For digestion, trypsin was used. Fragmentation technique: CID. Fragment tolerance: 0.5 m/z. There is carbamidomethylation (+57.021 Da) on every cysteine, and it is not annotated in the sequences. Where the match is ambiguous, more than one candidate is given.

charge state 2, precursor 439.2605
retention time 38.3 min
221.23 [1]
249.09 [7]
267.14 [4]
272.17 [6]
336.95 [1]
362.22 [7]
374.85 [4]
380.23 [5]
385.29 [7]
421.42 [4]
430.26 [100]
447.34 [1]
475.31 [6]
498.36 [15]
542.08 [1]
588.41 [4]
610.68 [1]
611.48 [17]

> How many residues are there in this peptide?
It has 7 residues.

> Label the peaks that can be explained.
* 272.17 = y2
* 385.29 = y3
* 498.36 = y4
* 611.48 = y5
* 374.85 = y6++
* 267.14 = b2
* 380.23 = b3
* 249.09 = b2-H2O
* 362.22 = b3-H2O
* 475.31 = b4-H2O
* 588.41 = b5-H2O
* 430.26 = prec-H2O++

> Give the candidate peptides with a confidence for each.
EHILLSR(+10.01) (confidence 99%)

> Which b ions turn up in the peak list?
b2 and b3.